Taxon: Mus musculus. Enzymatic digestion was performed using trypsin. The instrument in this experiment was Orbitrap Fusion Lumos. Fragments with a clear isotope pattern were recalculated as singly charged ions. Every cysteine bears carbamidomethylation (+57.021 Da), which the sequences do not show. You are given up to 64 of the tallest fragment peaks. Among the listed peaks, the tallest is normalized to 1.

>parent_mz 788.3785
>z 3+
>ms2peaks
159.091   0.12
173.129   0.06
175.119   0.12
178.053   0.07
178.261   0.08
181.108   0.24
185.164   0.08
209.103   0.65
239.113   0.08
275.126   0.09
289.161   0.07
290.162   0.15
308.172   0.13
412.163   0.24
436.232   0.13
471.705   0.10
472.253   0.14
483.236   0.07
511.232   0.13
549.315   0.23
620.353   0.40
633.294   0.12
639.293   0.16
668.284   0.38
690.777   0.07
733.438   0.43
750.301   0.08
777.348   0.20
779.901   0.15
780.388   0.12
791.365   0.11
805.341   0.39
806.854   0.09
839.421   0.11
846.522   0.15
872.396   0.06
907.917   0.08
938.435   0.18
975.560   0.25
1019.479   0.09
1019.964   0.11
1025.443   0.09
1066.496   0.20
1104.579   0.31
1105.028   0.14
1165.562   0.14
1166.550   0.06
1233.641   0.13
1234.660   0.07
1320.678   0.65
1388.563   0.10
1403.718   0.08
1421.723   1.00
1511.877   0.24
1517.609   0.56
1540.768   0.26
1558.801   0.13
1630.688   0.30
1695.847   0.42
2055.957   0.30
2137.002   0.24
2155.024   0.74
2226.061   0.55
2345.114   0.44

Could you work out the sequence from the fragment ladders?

Neutral mass 2362.114 Da (precursor m/z 788.3785, 3+).

Series: y; read from: C-terminus; start: water plus a proton (19.018):
y1 175.119: +156.101 = R
y2 289.161: +114.042 = N
y3 436.232: +147.071 = F
y4 549.315: +113.083 = L/I
y5 620.353: +71.038 = A
y6 733.438: +113.085 = L/I
y7 846.522: +113.084 = L/I
y8 975.560: +129.038 = E
y10 1233.641: +258.081 = tentatively E + E
y11 1320.678: +87.037 = S
y12 1421.723: +101.045 = T
y13 1558.801: +137.078 = H
y14 1695.847: +137.046 = H
y? 2055.957: +360.110 = a gap, left open
y? 2155.024: +99.067 = V
y? 2226.061: +71.037 = A
What is left from the last y ion to MH+: 137.06 = H

Start at 1.007 (a proton) and follow the b series from the N-terminus:
b2 209.103: +208.096 = perhaps A + H (order unknown)
b3 308.172: +99.069 = V
b? 668.284: +360.112 = a gap, left open
b? 805.341: +137.057 = H
b? 1388.563: +583.222 = a gap, left open
b? 1517.609: +129.046 = E
b? 1630.688: +113.079 = L/I

Reading, N- to C-terminus: HAV{360.112}HHTS{258.081}ELLALFNR (unresolved stretches are given as masses). I and L are not distinguished.

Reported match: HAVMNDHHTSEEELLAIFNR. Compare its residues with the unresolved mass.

360.112 Da is MND, whose residues add up to 360.110.
258.081 Da is EE, whose residues add up to 258.085.
Calculated mass 2362.112 Da; observed 2362.114 Da.

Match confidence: 0.99
Matched peaks: 1421.723 y12, 2155.024 y18, 1320.678 y11, 209.103 b2, 1517.609 b13, 2226.061 y19, 733.438 y6, 1695.847 y14, 620.353 y5, 805.341 b7, 668.284 b6, 1630.688 b14, 2055.957 y17, 1540.768 y13-H2O, 975.560 y8, 181.108 a2, 2137.002 y18-H2O, 549.315 y4, 777.348 a7, 779.901 y13^2, 846.522 y7, 290.162 b3-H2O, 1105.028 y19-NH3^2, 1233.641 y10, 308.172 b3, 1558.801 y13, 436.232 y3, 175.119 y1, 1019.964 y17-NH3^2, 839.421 y14-H2O^2, 1388.563 b12, 471.705 b8^2, 1025.443 b9-H2O, 1019.479 y17-H2O^2, 806.854 b14-H2O^2, 275.126 internal-HH, 907.917 b16^2, 750.301 b13-H2O^2, 239.113 internal-HT, 1403.718 y12-H2O, 289.161 y2, 872.396 b15^2